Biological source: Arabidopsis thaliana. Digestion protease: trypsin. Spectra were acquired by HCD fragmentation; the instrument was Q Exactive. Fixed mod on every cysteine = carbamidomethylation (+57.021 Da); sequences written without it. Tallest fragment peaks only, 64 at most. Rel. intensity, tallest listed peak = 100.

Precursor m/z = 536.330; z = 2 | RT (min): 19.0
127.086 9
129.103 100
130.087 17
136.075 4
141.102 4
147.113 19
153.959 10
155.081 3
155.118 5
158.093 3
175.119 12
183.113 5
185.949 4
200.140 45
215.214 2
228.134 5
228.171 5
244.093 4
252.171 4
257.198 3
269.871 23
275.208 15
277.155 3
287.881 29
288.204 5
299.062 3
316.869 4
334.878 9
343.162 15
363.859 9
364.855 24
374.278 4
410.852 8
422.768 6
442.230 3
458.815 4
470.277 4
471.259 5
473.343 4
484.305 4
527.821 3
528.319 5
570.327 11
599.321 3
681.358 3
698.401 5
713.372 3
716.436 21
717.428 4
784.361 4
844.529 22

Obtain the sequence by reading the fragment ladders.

The precursor, m/z 536.330 with charge state 2+, has neutral mass 1070.645 Da.

Stepping through the y ions from the C-terminus, beginning from water plus a proton (19.018):
y1 147.113: +128.095 = K
y2 275.208: +128.095 = K
y3 374.278: +99.070 = V
y4 473.343: +99.065 = V
y6 716.436: +243.093 = maybe D + Q, or E + N, or G + W; order not shown
y7 844.529: +128.093 = K
Subtract the last y ion from the whole peptide (MH+): 227.12 = maybe A + R, or L/I + N, or Q + V; order not shown

b ions, from the N-terminus, starting at a proton (1.007):
b2 228.134: +227.127 = maybe A + R, or L/I + N, or Q + V; order not shown
b4 470.277: +242.143 = maybe E + L/I, or K + N; order not shown
b5 599.321: +129.044 = E

The complement of y 716.436 lies 114.05 from b 470.277: N

Combined: <227.127>KNEVVKK. These steps give only the mass of each gap.

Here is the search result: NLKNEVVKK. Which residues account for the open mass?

227.127: NL, 227.127 by calculation
Total: 1070.645 Da calculated, 1070.645 Da from the precursor.

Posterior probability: 99%
Identified fragments: y1-H2O 129.103, y1-NH3 130.087, y1 147.113, a2 200.140, b2 228.134, y2-H2O 257.198, y2 275.208, internal-NEV 343.162, y3 374.278, y7^2 422.768, internal-NEVV 442.230, b4 470.277, internal-KNEV 471.259, y4 473.343, parent-NH3^2 527.821, b5 599.321, b6-NH3 681.358, y6 716.436, y7 844.529